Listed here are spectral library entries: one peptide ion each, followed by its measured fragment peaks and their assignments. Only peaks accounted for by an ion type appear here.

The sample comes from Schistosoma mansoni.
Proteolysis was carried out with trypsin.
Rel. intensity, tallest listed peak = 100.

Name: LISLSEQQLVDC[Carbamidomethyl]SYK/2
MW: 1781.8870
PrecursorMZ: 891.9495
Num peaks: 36
129.102 67 y1-H2O+
130.086 22 y1-NH3+
136.076 44 immonium Y
147.113 39 y1+
173.128 31 internal-IS-CO
183.113 14 internal-IS-H2O
199.180 100 a2+
201.123 44 internal-IS
217.081 17 internal-SE
227.175 52 b2+
240.096 11 internal-EQ-H2O
242.149 9 internal-QL
257.124 15 internal-QQ
258.107 8 internal-EQ
270.145 12 internal-SLS-H2O
276.065 7 internal-DC[Carbamidomethyl]
288.155 11 internal-SLS
296.196 56 b3-H2O+
310.176 24 y2+
314.208 41 b3+
328.189 6 internal-LVD
345.142 11 internal-SEQ
397.210 15 y3+
456.244 8 internal-QLVD
473.200 9 internal-SEQQ
557.237 73 y4+
672.266 65 y5+
771.334 54 y6+
884.422 57 y7+
995.455 25 y8-NH3+
1012.480 11 y8+
1123.519 28 y9-NH3+
1140.542 15 y9+
1269.575 15 y10+
1356.619 47 y11+
1556.742 21 y13+
Probability: 0.99